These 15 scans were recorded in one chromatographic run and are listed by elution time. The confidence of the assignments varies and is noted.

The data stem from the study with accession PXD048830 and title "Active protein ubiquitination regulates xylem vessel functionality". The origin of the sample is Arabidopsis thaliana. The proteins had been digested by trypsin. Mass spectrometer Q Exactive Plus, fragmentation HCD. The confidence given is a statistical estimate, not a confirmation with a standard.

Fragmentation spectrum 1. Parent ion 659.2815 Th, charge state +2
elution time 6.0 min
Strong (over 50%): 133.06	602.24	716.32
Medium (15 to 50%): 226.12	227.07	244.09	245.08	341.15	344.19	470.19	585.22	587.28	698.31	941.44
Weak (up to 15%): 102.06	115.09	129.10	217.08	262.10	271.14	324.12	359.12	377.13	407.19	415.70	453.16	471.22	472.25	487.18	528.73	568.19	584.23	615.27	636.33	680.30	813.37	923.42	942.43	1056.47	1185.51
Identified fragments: 133.06 is y1, 262.10 is y2, 377.13 is y3, 602.24 is y5, 344.19 is b2, 472.25 is b4, 587.28 is b5, 716.32 is b6, 813.37 is b7, 407.19 is b7(2+), 941.44 is b8, 471.22 is b8(2+), 1056.47 is b9, 528.73 is b9(2+), 1185.51 is b10, 244.09 is y2-H2O, 245.08 is y2-NH3, 359.12 is y3-H2O, 487.18 is y4-H2O, 584.23 is y5-H2O, 585.22 is y5-NH3, 698.31 is b6-H2O, 923.42 is b8-H2O, 226.12 is internal PQ, 341.15 is internal PQD, 470.19 is internal DEPQ, 102.06 is imm. E
Peptide matches: {"TK(gg)GADEPQDEN": "99%"}
Error: +0.3 ppm

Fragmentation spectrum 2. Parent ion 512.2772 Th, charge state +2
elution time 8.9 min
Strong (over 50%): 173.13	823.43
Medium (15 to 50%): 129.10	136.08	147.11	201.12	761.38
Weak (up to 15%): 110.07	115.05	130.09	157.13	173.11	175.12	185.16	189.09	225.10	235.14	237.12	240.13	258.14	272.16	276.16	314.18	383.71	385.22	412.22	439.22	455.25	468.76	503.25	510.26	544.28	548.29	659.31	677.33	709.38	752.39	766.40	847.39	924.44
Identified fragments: 147.11 is y1, 276.16 is y2, 439.22 is y3, 510.26 is y4, 752.39 is y5, 823.43 is y6, 412.22 is y6(2+), 468.76 is y7(2+), 201.12 is b2, 272.16 is b3, 129.10 is y1-H2O, 130.09 is y1-NH3, 258.14 is y2-H2O, 173.13 is a2, 314.18 is internal AK(gg), 385.22 is internal AK(gg)A, 548.29 is internal AK(gg)AY, 136.08 is imm. Y
Peptide matches: {"SIAK(gg)AYEK": "99%"}
Error: +0.2 ppm

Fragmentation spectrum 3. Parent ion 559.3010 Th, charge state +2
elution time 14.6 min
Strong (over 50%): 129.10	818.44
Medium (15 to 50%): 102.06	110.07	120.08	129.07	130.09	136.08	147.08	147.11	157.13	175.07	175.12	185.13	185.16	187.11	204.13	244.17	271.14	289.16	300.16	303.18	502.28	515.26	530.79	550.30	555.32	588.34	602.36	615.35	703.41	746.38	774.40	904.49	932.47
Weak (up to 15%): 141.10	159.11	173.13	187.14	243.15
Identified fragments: 175.12 is y1, 289.16 is y2, 602.36 is y5, 703.41 is y6, 818.44 is y7, 530.79 is y8(2+), 300.16 is b2, 550.30 is precursor-H2O(2+)
Peptide matches: {"GK(gg)DTSIINR": "99%"}
Error: -1.2 ppm

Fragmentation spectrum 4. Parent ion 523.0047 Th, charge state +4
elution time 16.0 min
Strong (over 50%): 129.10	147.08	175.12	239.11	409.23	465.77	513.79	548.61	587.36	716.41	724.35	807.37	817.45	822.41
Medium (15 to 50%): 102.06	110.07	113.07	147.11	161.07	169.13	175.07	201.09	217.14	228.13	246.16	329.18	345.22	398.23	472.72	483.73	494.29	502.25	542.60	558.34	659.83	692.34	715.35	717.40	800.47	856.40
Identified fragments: 147.11 is y1, 502.25 is y4, 659.83 is y10(2+), 724.35 is y11(2+), 822.41 is y13(2+), 548.61 is y13(3+), 175.07 is b2, 129.10 is y1-H2O, 856.40 is y6-NH3, 715.35 is y11-H2O(2+), 147.08 is a2, 102.06 is imm. E
Peptide matches: {"SSEAAPVETKSEEK(gg)PEEK": "55%", "SSEAAPVETK(gg)SEEKPEEK": "35%"}

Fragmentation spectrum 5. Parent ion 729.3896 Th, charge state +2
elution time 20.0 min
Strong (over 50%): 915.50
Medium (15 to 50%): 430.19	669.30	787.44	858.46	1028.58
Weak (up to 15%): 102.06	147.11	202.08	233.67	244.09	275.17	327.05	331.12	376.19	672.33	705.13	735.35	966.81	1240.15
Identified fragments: 147.11 is y1, 275.17 is y3, 787.44 is y7, 858.46 is y8, 915.50 is y9, 1028.58 is y10, 430.19 is b4, 202.08 is internal SN, 244.09 is internal NE, 331.12 is internal SNE, 102.06 is imm. E
Peptide matches: {"VSNELGAGNVK(gg)GAK": "90%"}
Error: +0.9 ppm

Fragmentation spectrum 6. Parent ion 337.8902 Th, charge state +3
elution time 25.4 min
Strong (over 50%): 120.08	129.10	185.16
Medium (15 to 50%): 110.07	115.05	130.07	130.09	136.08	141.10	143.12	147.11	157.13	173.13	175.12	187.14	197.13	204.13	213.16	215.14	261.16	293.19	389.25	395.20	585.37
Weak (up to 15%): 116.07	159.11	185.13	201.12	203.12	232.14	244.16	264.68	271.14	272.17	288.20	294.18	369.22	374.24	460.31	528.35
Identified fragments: 147.11 is y1, 389.25 is y2, 585.37 is y4, 293.19 is y4(2+), 213.16 is b2, 129.10 is y1-H2O, 130.09 is y1-NH3, 185.16 is a2
Peptide matches: {"LVITPVK(gg)K": "98%"}
Error: -0.0 ppm

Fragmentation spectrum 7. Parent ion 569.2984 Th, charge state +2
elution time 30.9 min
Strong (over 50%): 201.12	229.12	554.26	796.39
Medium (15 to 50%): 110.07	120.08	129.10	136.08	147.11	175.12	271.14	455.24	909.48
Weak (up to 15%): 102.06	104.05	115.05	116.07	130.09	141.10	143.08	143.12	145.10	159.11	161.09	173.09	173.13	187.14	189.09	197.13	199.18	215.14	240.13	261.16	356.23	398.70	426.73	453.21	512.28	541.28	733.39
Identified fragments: 175.12 is y1, 453.21 is y3, 554.26 is y4, 796.39 is y5, 398.70 is y5(2+), 909.48 is y6, 455.24 is y6(2+), 229.12 is b2, 201.12 is a2, 356.23 is internal LK(gg), 136.08 is imm. Y
Peptide matches: {"DILK(gg)TYDR": "99%"}
Error: -0.3 ppm

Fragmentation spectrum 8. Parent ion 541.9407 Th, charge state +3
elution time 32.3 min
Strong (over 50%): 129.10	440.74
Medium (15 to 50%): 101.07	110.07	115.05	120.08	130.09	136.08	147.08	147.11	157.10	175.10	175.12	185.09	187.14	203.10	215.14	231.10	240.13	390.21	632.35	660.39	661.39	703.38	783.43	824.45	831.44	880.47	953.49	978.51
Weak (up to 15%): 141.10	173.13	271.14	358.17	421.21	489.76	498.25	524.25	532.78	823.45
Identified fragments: 175.12 is y1, 390.21 is y4, 632.35 is y5, 703.38 is y6, 831.44 is y7, 978.51 is y8, 489.76 is y8(2+), 115.05 is b2, 101.07 is imm. Q, 120.08 is imm. F
Peptide matches: {"GGSTITEFQAK(gg)SGAR": "99%"}
Error: -0.6 ppm

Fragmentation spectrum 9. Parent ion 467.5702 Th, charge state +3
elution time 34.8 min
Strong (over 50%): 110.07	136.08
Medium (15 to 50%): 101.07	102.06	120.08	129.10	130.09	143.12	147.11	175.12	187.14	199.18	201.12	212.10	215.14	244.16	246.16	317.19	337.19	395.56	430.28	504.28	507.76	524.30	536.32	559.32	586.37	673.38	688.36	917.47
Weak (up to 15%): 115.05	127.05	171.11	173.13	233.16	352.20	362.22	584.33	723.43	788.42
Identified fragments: 175.12 is y1, 788.42 is y5, 917.47 is y6, 507.76 is y7(2+), 102.06 is imm. E
Peptide matches: {"GDLTPEELK(gg)ER": "90%"}
Error: -4.0 ppm

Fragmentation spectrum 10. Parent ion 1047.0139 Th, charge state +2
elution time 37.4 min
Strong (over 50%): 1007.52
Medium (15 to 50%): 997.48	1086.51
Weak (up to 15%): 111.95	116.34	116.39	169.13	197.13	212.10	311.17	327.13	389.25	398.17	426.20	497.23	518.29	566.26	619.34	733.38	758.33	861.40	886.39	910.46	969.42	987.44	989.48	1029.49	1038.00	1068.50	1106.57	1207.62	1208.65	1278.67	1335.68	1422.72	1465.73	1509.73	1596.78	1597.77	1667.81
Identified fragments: 389.25 is y2, 518.29 is y3, 619.34 is y4, 910.46 is y7, 1007.52 is y8, 1106.57 is y9, 1207.62 is y10, 1278.67 is y11, 1335.68 is y12, 1422.72 is y13, 1509.73 is y14, 1596.78 is y15, 1667.81 is y16, 997.48 is y19(2+), 197.13 is b2, 311.17 is b3, 426.20 is b4, 497.23 is b5, 758.33 is b8, 886.39 is b10, 987.44 is b11, 1086.51 is b12, 566.26 is b6-H2O, 969.42 is b11-H2O, 1068.50 is b12-H2O, 169.13 is a2, 1038.00 is precursor-H2O(2+), 212.10 is internal PN, 327.13 is internal PND, 398.17 is internal PNDA
Peptide matches: {"VPNDASSSGATVPSGFTEK(gg)K": "99%"}
Error: +2.9 ppm

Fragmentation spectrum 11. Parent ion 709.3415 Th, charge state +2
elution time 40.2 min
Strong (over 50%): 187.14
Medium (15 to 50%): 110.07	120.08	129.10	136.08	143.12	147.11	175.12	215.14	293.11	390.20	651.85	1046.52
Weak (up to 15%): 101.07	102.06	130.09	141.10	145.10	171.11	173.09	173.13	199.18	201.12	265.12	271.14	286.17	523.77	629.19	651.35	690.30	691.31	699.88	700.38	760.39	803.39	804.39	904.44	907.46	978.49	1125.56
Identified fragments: 147.11 is y1, 760.39 is y5, 907.46 is y6, 978.49 is y7, 1125.56 is y8, 293.11 is b2, 129.10 is y1-H2O, 130.09 is y1-NH3, 265.12 is a2, 101.07 is imm. Q, 102.06 is imm. E, 120.08 is imm. F, 136.08 is imm. Y
Peptide matches: {"YEFAFEK(gg)NQK": "99%"}
Error: +0.8 ppm

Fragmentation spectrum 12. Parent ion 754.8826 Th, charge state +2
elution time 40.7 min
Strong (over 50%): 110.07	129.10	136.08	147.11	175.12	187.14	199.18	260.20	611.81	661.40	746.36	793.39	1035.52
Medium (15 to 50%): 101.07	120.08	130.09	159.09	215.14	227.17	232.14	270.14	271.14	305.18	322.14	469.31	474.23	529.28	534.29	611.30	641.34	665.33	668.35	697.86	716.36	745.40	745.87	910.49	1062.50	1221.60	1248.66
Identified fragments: 147.11 is y1, 305.18 is y3, 534.29 is y6, 665.33 is y7, 793.39 is y8, 1035.52 is y9, 1221.60 is y10, 611.30 is y10(2+), 474.23 is b4, 1062.50 is b8, 129.10 is y1-H2O, 130.09 is y1-NH3, 270.14 is b3-H2O, 745.87 is precursor-H2O(2+), 746.36 is precursor-NH3(2+), 101.07 is imm. Q, 159.09 is imm. W, 611.81 is y10(2+)+i
Peptide matches: {"SSIWK(gg)QMSAAGTK": "99%"}
Error: +3.5 ppm

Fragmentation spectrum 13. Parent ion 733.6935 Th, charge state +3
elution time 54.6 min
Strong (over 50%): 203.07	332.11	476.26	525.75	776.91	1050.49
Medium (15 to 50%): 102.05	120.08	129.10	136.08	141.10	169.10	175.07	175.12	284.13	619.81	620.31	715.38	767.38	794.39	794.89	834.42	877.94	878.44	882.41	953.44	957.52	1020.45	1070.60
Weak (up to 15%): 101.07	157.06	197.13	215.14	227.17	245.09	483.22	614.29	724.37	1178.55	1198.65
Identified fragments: 175.12 is y1, 715.38 is y6, 957.52 is y7, 1070.60 is y8, 1198.65 is y9, 776.91 is y12(2+), 834.42 is y13(2+), 877.94 is y14(2+), 203.07 is b2, 332.11 is b3, 175.07 is a2, 483.22 is internal PEQQ, 101.07 is imm. Q, 102.05 is imm. E, 878.44 is y14(2+)+i
Peptide matches: {"SDEISDPEQQIK(gg)NANQIR": "99%"}
Error: +1.1 ppm

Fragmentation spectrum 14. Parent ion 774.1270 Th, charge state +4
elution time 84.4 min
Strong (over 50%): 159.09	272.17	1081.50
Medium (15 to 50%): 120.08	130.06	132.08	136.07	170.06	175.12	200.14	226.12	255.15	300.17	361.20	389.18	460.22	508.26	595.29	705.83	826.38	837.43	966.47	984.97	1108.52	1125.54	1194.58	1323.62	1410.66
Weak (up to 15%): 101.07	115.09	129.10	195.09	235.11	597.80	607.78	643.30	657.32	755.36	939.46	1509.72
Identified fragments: 175.12 is y1, 361.20 is y2, 508.26 is y3, 595.29 is y4, 837.43 is y5, 966.47 is y6, 1081.50 is y7, 1194.58 is y8, 597.80 is y8(2+), 1323.62 is y9, 1410.66 is y10, 705.83 is y10(2+), 1509.72 is y11, 755.36 is y11(2+), 984.97 is y15(2+), 300.17 is b2, 1125.54 is b9, 1108.52 is b9-NH3, 272.17 is a2, 195.09 is internal HG, 226.12 is internal QP, 235.11 is internal YA, 389.18 is internal PQY, 460.22 is internal PQYA, 101.07 is imm. Q, 120.08 is imm. F, 136.07 is imm. Y, 159.09 is imm. W
Peptide matches: {"WLIENHGFQPQYAVSELDEK(gg)SFWR": "99%"}
Error: +0.3 ppm; Protein: Delta(24)-sterol reductase (DIM, Q39085)

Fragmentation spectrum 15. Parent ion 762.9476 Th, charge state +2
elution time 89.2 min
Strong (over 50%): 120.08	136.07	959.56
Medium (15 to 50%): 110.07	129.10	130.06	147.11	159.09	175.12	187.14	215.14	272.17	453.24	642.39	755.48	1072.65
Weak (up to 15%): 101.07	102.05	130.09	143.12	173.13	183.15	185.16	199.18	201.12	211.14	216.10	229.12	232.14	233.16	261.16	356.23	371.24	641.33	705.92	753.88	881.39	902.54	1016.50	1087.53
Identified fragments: 175.12 is y1, 272.17 is y2, 371.24 is y3, 642.39 is y6, 755.48 is y7, 902.54 is y8, 959.56 is y9, 1072.65 is y10, 453.24 is b3, 187.14 is internal LT-CO, 215.14 is internal LT, 233.16 is internal FL-CO, 261.16 is internal FL, 356.23 is internal K(gg)L, 101.07 is imm. Q, 120.08 is imm. F
Peptide matches: {"(pyro)-QVK(gg)LGFLTGLVPR": "99%"}
Error: -1.1 ppm